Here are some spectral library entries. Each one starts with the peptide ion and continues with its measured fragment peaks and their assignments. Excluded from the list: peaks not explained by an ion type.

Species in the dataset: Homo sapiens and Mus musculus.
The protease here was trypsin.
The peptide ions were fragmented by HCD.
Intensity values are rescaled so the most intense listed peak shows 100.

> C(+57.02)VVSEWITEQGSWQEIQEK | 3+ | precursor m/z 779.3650
101.071 → 31.4 <Q immonium>;
102.055 → 48.7 <E immonium>;
129.102 → 32.7 <y1-H2O>;
130.086 → 20.3 <y1-NH3>;
133.043 → 17.0 <a1>;
147.113 → 33.3 <y1>;
159.092 → 95.5 <W immonium>;
197.129 → 24.2 <IT-H2O internal>;
203.103 → 19.0 <TE-CO internal>;
213.087 → 19.3 <TE-H2O internal>;
215.139 → 21.8 <IT internal>;
231.097 → 31.6 <TE internal>;
232.112 → 100.0 <a2>;
240.098 → 28.3 <EQ-H2O internal>;
243.133 → 16.4 <EI internal>;
258.109 → 37.7 <EQ internal>;
258.145 → 25.5 <y2-H2O>;
260.106 → 67.2 <b2>;
276.156 → 24.8 <y2>;
359.177 → 32.2 <b3>;
386.204 → 31.8 <y3-H2O>;
387.187 → 34.2 <y3-NH3>;
403.160 → 21.1 <SEW internal>;
404.213 → 39.7 <y3>;
517.301 → 37.9 <y4>;
575.247 → 22.8 <b5>;
646.341 → 40.1 <y5>;
757.373 → 24.5 <y6-NH3>;
761.326 → 37.1 <b6>;
774.398 → 32.7 <y6>;
874.412 → 16.2 <b7>;
960.477 → 27.7 <y7>;
1047.508 → 19.8 <y8>;
1104.531 → 54.3 <y9>;
1215.569 → 18.6 <y10-NH3>
Confidence: near certain

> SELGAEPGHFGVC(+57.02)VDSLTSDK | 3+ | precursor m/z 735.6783
101.071 → 11.8 <GA-CO internal>;
102.055 → 15.3 <E immonium>;
110.072 → 37.0 <H immonium>;
120.081 → 49.8 <F immonium>;
129.066 → 7.4 <GA internal>;
129.102 → 28.2 <y1-H2O>;
130.086 → 15.6 <y1-NH3>;
133.043 → 9.2 <C(cam) immonium>;
143.118 → 11.5 <LG-CO internal>;
147.113 → 31.1 <y1>;
171.113 → 17.3 <LG internal>;
173.129 → 12.2 <SL-CO internal>;
187.144 → 7.7 <LT-CO internal>;
189.087 → 62.8 <a2>;
197.129 → 11.5 <LT-H2O internal>;
201.087 → 8.9 <AE internal>;
201.124 → 13.8 <SL internal>;
215.139 → 11.2 <LT internal>;
217.082 → 100.0 <b2>;
242.150 → 13.6 <LGA internal>;
262.139 → 12.7 <y2>;
292.140 → 11.4 <PGH internal>;
300.156 → 9.8 <ELG internal>;
349.171 → 13.5 <y3>;
450.219 → 15.2 <y4>;
650.332 → 15.3 <y6>;
732.844 → 10.3 <y13++>;
765.357 → 12.0 <y7>;
809.880 → 51.3 <y15++>;
864.430 → 7.1 <y8>;
865.400 → 10.9 <y16-H2O++>;
994.972 → 9.6 <y19++>;
995.475 → 13.1 <y19++ 13C>;
1024.460 → 12.7 <y9>;
1180.553 → 18.7 <y11>;
1327.623 → 15.2 <y12>
Confidence: near certain

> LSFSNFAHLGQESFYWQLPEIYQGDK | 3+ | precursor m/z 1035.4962
101.071 → 7.8 <Q immonium>;
110.072 → 5.8 <H immonium>;
120.081 → 36.5 <F immonium>;
129.102 → 6.0 <y1-H2O>;
130.086 → 3.3 <y1-NH3>;
136.076 → 25.8 <Y immonium>;
147.113 → 6.2 <y1>;
159.092 → 40.7 <W immonium>;
173.129 → 3.7 <a2>;
199.108 → 3.9 <PE-CO internal>;
201.123 → 6.0 <b2>;
207.112 → 4.7 <SF-CO internal>;
214.155 → 5.6 <QL-CO internal>;
227.103 → 13.8 <PE internal>;
235.107 → 4.2 <SF internal>;
242.150 → 5.3 <QL internal>;
292.129 → 3.6 <YQ internal>;
315.145 → 16.6 <WQ internal>;
319.161 → 10.7 <y3>;
322.155 → 4.9 <YW-CO internal>;
330.182 → 3.9 <b3-H2O>;
340.187 → 13.2 <LPE internal>;
350.150 → 10.2 <YW internal>;
428.230 → 3.9 <WQL internal>;
429.208 → 4.5 <y4-H2O>;
430.193 → 7.0 <y4-NH3>;
447.219 → 12.9 <y4>;
475.235 → 12.2 <y8++>;
478.207 → 6.0 <YWQ internal>;
503.250 → 3.9 <PEIY internal>;
610.283 → 26.0 <y5>;
631.308 → 5.7 <PEIYQ internal>;
700.833 → 6.9 <b13-H2O++>;
709.837 → 4.0 <b13++>;
723.366 → 13.7 <y6>;
852.406 → 6.6 <y7>;
904.431 → 7.3 <b8>;
949.462 → 100.0 <y8>;
1017.514 → 7.0 <b9>;
1062.547 → 27.7 <y9>;
1173.580 → 10.6 <y10-NH3>;
1190.603 → 10.5 <y10>;
1202.597 → 3.9 <b11>;
1331.639 → 4.9 <b12>;
1376.687 → 8.5 <y11>;
1418.673 → 3.4 <b13>;
1565.737 → 4.9 <b14>;
1728.801 → 6.5 <b15>
Confidence: near certain

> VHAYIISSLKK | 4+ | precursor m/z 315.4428
101.108 → 1.7 <K immonium>;
110.072 → 21.3 <H immonium>;
129.102 → 100.0 <y1-H2O>;
130.086 → 16.9 <y1-NH3>;
136.076 → 24.2 <Y immonium>;
147.076 → 3.8 <SS-CO internal>;
147.113 → 19.9 <y1>;
173.129 → 16.2 <IS-CO internal>;
175.071 → 4.4 <SS internal>;
181.108 → 1.7 <HA-CO internal>;
183.113 → 4.5 <IS-H2O internal>;
201.123 → 25.6 <IS internal>;
209.102 → 11.2 <HA internal>;
209.140 → 5.3 <a2>;
237.134 → 56.8 <b2>;
242.186 → 9.6 <LK internal>;
257.197 → 4.5 <y2-H2O>;
275.207 → 16.2 <y2>;
290.162 → 6.7 <b3-H2O>;
308.171 → 85.9 <b3>;
372.166 → 5.2 <HAY internal>;
388.291 → 6.3 <y3>;
443.238 → 9.6 <a4>;
471.234 → 18.1 <b4>;
475.323 → 18.4 <y4>;
544.344 → 3.6 <y5-H2O>;
562.355 → 42.4 <y5>;
584.321 → 1.8 <b5>
Confidence: near certain